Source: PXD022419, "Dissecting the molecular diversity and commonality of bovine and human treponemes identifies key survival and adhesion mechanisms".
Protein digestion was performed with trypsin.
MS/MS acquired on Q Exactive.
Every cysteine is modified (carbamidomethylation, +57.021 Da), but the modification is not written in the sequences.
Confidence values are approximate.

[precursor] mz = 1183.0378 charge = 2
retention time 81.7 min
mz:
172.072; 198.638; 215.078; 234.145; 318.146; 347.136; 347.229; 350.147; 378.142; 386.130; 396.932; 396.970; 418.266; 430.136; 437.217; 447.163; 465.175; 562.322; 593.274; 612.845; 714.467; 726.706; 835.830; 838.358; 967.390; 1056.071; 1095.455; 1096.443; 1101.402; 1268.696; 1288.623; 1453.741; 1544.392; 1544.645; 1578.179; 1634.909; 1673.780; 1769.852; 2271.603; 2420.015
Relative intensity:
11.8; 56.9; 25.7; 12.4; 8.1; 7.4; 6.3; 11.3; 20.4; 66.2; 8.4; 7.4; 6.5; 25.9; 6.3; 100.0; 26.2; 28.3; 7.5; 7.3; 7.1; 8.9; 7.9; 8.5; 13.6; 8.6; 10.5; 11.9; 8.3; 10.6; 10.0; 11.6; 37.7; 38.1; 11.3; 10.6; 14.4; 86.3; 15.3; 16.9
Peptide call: [+43.0058]-GNYSMPGYFQNMEQIGSALSK
How sure: unlikely
Observed mass: 2364.061 Da
Identified fragments: 215.078 (b2); 234.145 (y2); 318.146 (int PGY); 347.229 (y3); 350.147 (a3); 378.142 (b3); 418.266 (y4); 447.163 (b4-H2O); 465.175 (b4); 562.322 (y6); 593.274 (int PGYFQ); 1288.623 (y12-NH3); 1769.852 (y16)